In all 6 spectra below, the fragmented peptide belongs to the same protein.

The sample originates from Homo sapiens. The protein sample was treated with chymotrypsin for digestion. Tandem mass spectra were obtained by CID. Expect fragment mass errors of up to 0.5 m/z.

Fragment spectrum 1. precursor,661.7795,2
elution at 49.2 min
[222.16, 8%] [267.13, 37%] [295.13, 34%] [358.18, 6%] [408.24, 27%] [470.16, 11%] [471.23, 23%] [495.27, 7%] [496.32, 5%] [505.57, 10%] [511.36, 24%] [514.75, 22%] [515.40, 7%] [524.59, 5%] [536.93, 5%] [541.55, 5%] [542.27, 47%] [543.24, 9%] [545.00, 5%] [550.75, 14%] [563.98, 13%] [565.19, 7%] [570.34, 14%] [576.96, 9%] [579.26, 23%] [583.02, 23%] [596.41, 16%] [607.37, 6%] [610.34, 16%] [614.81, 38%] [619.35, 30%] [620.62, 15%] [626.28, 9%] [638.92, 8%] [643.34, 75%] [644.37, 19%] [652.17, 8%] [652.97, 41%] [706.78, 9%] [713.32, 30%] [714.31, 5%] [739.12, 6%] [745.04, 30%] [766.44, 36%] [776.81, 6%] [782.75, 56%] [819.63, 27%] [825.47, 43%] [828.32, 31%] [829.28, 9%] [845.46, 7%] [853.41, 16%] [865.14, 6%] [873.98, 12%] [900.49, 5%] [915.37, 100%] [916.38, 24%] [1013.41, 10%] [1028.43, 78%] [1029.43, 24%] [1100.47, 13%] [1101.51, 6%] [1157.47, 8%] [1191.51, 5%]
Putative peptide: MYLSDSRC(+57.02)SGF
Reliability: 0.99
Other contenders: none close
Peak assignments: y4 = 470.16; y5 = 626.28; y6 = 713.32; y7 = 828.32; y8 = 915.37; y9 = 1028.43; y9++ = 514.75; y10 = 1191.51; y10++ = 596.41; b2 = 295.13; b3 = 408.24; b4 = 495.27; b5 = 610.34; b7 = 853.41; b8 = 1013.41; b9 = 1100.47; b9++ = 550.75; b10 = 1157.47; b10++ = 579.26; a2 = 267.13; precursor-H2O++ = 652.97; y6 13C = 714.31; y7 13C = 829.28; y8 13C = 916.38; y9 13C = 1029.43; b9 13C = 1101.51

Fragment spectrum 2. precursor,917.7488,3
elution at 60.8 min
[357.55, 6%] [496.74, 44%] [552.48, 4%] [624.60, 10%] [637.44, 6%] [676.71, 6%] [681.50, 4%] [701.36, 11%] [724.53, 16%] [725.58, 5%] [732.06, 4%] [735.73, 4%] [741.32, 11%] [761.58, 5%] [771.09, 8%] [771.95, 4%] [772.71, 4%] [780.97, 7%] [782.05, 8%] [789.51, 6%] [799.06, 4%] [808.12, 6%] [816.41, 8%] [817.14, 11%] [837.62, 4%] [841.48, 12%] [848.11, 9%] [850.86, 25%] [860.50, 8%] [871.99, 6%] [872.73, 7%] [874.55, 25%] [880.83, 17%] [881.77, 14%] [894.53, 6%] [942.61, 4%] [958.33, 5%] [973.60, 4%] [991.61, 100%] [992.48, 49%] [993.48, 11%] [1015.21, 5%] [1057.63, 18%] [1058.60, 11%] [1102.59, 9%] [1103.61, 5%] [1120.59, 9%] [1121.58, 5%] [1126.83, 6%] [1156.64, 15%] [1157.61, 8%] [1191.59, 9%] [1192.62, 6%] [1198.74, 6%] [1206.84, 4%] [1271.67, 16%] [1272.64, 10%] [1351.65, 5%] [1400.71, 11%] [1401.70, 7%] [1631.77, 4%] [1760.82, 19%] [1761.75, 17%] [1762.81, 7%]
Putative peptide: RLSPGLGC(+57.02)TDVDEC(+57.02)AEPGLSHC(+57.02)HAL
Reliability: 0.99
Other contenders: none close
Peak assignments: y5 = 637.44; y6 = 724.53; y8 = 894.53; y9 = 991.61; y9++ = 496.74; y10 = 1120.59; y11 = 1191.59; y12 = 1351.65; y15++ = 848.11; b6 = 624.60; b7 = 681.50; b8 = 841.48; b9 = 942.61; b10 = 1057.63; b11 = 1156.64; b12 = 1271.67; b13 = 1400.71; b14++ = 780.97; b15 = 1631.77; b15++ = 816.41; b16 = 1760.82; b16++ = 880.83; b21++ = 1126.83; b22++ = 1206.84; y9-H2O = 973.60; y10-H2O = 1102.59; y13-H2O++ = 732.06; y14-H2O++ = 789.51; b16-H2O++ = 871.99; y6 13C = 725.58; y9 13C = 992.48; b10 13C = 1058.60; y10-H2O 13C = 1103.61; y10 13C = 1121.58; b11 13C = 1157.61; y11 13C = 1192.62; b12 13C = 1272.64; b13 13C = 1401.70; b16 13C = 1761.75

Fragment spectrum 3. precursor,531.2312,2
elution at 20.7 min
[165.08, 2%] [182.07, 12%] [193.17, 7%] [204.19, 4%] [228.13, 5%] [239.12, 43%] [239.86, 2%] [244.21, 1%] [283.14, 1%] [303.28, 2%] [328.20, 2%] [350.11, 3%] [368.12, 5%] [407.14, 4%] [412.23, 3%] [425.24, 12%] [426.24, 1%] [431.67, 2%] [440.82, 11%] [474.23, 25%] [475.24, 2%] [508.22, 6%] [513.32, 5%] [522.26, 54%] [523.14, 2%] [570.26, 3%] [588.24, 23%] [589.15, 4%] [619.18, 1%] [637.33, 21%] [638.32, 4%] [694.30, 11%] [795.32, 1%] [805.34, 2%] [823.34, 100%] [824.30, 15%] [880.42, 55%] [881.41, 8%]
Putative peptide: RSTEYGEGY
Reliability: 0.99
Other contenders: none close
Peak assignments: y1 = 182.07; y2 = 239.12; y3 = 368.12; y4 = 425.24; y5 = 588.24; b4 = 474.23; b5 = 637.33; b6 = 694.30; b7 = 823.34; b7++ = 412.23; b8 = 880.42; b8++ = 440.82; y1-NH3 = 165.08; y3-H2O = 350.11; y4-H2O = 407.14; y5-H2O = 570.26; b3-NH3 = 328.20; b7-H2O = 805.34; precursor-H2O++ = 522.26; y4 13C = 426.24; b4 13C = 475.24; y5 13C = 589.15; b5 13C = 638.32; b7 13C = 824.30; b8 13C = 881.41

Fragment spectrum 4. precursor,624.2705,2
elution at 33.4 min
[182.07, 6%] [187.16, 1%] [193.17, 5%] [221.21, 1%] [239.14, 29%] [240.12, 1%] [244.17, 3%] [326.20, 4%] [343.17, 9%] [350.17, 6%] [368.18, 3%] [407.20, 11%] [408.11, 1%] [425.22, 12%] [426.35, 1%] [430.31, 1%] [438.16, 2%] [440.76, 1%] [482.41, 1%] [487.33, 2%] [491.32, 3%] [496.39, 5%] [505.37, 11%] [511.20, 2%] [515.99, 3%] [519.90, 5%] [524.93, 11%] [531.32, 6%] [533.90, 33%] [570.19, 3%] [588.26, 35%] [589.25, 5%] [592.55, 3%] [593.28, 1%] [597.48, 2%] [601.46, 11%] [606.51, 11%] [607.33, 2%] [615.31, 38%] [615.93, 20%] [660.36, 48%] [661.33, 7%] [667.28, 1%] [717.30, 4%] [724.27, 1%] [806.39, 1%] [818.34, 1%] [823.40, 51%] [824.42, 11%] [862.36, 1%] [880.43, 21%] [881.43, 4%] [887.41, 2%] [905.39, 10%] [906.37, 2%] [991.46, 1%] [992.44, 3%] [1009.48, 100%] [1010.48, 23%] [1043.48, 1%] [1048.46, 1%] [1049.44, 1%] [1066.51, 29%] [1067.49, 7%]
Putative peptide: WRSTEYGEGY
Reliability: 0.99
Other contenders: none close
Peak assignments: y1 = 182.07; y2 = 239.14; y3 = 368.18; y4 = 425.22; y5 = 588.26; y6 = 717.30; y8 = 905.39; b2 = 343.17; b4 = 531.32; b5 = 660.36; b6 = 823.40; b7 = 880.43; b8 = 1009.48; b8++ = 505.37; b9 = 1066.51; b9++ = 533.90; y3-H2O = 350.17; y4-H2O = 407.20; y5-H2O = 570.19; b2-NH3 = 326.20; b8-NH3 = 992.44; b9-H2O++ = 524.93; precursor-H2O++ = 615.31; y4-H2O 13C = 408.11; y4 13C = 426.35; y5 13C = 589.25; b5 13C = 661.33; b6 13C = 824.42; b7 13C = 881.43; y8 13C = 906.37; b8 13C = 1010.48; b9 13C = 1067.49

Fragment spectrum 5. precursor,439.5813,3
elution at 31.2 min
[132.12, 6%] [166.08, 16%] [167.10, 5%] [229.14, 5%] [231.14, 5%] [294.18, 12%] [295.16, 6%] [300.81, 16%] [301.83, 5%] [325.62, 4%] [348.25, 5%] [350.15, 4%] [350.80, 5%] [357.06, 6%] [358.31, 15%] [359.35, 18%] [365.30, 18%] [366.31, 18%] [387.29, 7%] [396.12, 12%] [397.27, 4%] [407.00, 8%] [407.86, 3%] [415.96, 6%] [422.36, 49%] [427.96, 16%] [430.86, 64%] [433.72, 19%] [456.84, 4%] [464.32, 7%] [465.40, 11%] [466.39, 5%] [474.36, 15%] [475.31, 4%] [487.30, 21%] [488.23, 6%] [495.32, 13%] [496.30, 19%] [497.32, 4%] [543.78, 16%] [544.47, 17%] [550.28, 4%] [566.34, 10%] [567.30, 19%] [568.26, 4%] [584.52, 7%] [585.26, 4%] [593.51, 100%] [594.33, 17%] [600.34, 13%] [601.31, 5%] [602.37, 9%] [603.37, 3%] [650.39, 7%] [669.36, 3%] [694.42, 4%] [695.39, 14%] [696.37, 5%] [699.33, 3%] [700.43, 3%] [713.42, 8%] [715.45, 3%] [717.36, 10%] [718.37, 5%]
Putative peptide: RSGSVIDQSRVL
Reliability: 0.99
Other contenders: none close
Peak assignments: y1 = 132.12; y2 = 231.14; y3 = 387.29; y4 = 474.36; y5 = 602.37; y6 = 717.36; y6++ = 359.35; y7++ = 415.96; y8++ = 465.40; b5 = 487.30; b6 = 600.34; b6++ = 300.81; b7 = 715.45; b7++ = 358.31; b8++ = 422.36; b10++ = 543.78; b11++ = 593.51; b11+++ = 396.12; precursor-H2O+++ = 433.72; y4 13C = 475.31; b5 13C = 488.23; b6 13C = 601.31; y5 13C = 603.37; y6 13C = 718.37

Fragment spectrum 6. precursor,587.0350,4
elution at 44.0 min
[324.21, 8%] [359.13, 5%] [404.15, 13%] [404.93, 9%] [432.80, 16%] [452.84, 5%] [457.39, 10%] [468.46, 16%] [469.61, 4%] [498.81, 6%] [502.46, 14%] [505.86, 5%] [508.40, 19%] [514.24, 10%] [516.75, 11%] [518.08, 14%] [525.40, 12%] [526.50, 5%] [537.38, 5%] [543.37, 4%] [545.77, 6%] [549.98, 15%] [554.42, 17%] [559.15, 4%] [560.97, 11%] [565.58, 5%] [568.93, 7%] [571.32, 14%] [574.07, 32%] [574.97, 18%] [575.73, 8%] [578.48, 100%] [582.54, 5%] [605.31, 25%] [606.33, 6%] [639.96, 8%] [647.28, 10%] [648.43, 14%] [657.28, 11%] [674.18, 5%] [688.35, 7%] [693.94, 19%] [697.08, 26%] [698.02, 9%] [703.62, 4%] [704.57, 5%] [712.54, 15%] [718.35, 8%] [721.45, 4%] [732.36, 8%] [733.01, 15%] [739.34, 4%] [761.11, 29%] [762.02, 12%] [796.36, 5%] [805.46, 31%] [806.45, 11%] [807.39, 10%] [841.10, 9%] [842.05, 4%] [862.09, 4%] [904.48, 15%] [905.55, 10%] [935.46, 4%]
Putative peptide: EHRLEC(+57.02)GANDMKVSLGKC(+57.02)QL
Reliability: 0.99
Other contenders: none close
Peak assignments: y5 = 605.31; y6 = 718.35; y7 = 805.46; y8 = 904.48; y11++ = 639.96; y12++ = 697.08; y13++ = 732.36; y14++ = 761.11; y15++ = 841.10; y18+++ = 693.94; b11++ = 657.28; b12++ = 721.45; b5-H2O = 647.28; b8-H2O = 935.46; b12-H2O++ = 712.54; b11-H2O++ or b5-NH3 = 648.43; y5 13C = 606.33; y7 13C = 806.45

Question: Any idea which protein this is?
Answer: Uromodulin (UMOD, P07911).

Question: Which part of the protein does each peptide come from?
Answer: RLSPGLGCTDVDECAEPGLSHCHAL (99-123), WRSTEYGEGY (184-193), RSTEYGEGY (185-193), EHRLECGANDMKVSLGKCQL (330-349), MYLSDSRCSGF (359-369), RSGSVIDQSRVL (588-599).

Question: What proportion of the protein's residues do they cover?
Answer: The covered part amounts to 78 of 640 residues (12%).